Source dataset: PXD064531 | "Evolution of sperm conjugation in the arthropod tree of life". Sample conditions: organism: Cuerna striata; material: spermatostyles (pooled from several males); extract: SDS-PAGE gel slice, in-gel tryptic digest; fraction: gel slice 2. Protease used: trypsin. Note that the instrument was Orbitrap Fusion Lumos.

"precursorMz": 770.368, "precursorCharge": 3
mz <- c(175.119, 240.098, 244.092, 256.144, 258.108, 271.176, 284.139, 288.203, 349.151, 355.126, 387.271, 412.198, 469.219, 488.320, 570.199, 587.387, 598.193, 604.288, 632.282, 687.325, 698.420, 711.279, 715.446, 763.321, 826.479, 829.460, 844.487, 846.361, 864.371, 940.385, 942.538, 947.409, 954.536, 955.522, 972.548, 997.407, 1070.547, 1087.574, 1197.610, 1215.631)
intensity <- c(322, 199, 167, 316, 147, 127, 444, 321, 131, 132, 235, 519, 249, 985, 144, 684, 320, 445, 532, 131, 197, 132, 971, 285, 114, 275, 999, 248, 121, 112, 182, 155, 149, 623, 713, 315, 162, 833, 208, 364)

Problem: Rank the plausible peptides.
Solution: PWQGYMTTEQDQEQVTVLR
Estimated confidence: confident, 99%

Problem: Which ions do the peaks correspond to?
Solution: 175.119 y1 | 288.203 y2 | 387.271 y3 | 488.320 y4 | 587.387 y5 | 715.446 y6 | 844.487 y7 | 972.548 y8 | 1087.574 y9 | 1215.631 y10 | 284.139 b2 | 412.198 b3 | 469.219 b4 | 632.282 b5 | 763.321 b6 | 864.371 b7 | 271.176 y2-NH3 | 698.420 y6-NH3 | 826.479 y7-H2O | 954.536 y8-H2O | 955.522 y8-NH3 | 1070.547 y9-NH3 | 846.361 b7-H2O | 947.409 b8-H2O | 256.144 a2 | 604.288 a5 | 240.098 internal EQ-H2O | 244.092 internal QD | 258.108 internal EQ | 349.151 internal QGY

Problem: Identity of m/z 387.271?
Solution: Ion y3 is the peak at m/z 387.271: the last 3 residues (VLR), charge 1+.

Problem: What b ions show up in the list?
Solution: b2, b3, b4, b5, b6 and b7.

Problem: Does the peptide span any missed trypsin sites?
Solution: Zero missed sites.

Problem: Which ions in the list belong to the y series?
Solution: y1, y2, y3, y4, y5, y6, y7, y8, y9 and y10.